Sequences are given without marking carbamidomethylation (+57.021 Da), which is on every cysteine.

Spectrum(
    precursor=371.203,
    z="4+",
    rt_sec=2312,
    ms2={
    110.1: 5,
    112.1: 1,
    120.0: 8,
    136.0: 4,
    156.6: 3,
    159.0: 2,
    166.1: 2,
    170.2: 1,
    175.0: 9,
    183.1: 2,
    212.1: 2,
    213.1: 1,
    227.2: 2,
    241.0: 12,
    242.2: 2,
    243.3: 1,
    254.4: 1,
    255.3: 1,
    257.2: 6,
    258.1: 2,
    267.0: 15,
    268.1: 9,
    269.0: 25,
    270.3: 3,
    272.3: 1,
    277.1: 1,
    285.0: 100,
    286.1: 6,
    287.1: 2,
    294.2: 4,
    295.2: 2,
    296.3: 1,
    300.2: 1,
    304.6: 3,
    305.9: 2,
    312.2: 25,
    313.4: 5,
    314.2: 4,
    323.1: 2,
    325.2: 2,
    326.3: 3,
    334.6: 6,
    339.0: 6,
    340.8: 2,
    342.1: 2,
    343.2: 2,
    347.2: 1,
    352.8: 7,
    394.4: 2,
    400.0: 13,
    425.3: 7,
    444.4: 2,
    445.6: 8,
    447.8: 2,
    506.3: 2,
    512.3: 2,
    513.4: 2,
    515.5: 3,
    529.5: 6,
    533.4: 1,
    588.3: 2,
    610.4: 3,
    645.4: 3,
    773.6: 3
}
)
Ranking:
#1 FHWRPIGYIHR: 99%
Calculated monoisotopic mass: 1480.7840 Da
Explained intensity: 52%
Bonds covered: 5 of 10
Order not shown by the fragments: F1-H2, W3-I6, G7-Y8
Assigned peaks: imm. H at 110.1, imm. F at 120.0, imm. Y at 136.0, y(1) at 175.0, a(2) at 257.2, b(2)-H2O at 267.0, b(2) at 285.0, y(2) at 312.2, y(5)^2 at 323.1, y(9)^3 at 400.0, y(3) at 425.3

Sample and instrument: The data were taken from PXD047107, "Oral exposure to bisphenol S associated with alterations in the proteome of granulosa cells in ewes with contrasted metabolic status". Derived from Ovis aries. The peptides result from digestion with trypsin. Tandem mass spectra were obtained on LTQ Orbitrap Velos. Fragment m/z values are accurate only to about 0.5.